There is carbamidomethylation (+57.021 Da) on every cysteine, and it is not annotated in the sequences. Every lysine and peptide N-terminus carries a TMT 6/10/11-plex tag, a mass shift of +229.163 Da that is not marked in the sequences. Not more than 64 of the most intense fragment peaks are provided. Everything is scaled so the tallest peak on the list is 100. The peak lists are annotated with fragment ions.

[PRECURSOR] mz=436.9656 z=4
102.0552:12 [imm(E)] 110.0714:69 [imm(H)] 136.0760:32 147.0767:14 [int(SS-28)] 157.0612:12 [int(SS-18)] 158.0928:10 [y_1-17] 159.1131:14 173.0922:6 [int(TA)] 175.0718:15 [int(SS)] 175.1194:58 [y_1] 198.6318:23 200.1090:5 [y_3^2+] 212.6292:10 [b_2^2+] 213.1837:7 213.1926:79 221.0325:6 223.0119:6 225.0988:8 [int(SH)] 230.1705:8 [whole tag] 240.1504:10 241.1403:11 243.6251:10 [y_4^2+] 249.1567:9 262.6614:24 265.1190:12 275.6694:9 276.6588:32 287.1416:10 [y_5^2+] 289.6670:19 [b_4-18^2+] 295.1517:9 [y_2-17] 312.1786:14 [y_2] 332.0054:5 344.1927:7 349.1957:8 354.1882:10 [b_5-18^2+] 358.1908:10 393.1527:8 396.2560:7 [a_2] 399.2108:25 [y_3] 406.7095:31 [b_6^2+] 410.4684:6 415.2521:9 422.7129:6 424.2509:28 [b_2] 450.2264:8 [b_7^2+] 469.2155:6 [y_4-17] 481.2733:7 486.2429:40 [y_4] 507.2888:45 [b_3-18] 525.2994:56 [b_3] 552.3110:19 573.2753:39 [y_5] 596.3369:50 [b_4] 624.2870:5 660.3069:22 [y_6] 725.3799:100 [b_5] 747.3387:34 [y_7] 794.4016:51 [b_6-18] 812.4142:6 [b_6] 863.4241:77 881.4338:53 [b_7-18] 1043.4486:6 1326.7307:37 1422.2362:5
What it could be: {"GHTAESSVSSSSSHR": 0.99}
Modified residues: only the fixed ones | Molecular formula: C66[13C]4H114N23[15N]O28 | Theoretical neutral mass: 1743.8339 Da | Mass error: -0.3 ppm | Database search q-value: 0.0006 | Taxon: Homo sapiens | Observed mass: 1743.833 Da | Order taken from the database: G1-H2

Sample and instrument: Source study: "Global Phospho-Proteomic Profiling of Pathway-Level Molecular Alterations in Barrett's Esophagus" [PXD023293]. organism=Homo sapiens. Proteolysis was carried out with trypsin. The instrument used was Q Exactive HF-X. These are deconvoluted peaks, so an ion of higher charge, the precursor included, can appear at its 1+ m/z.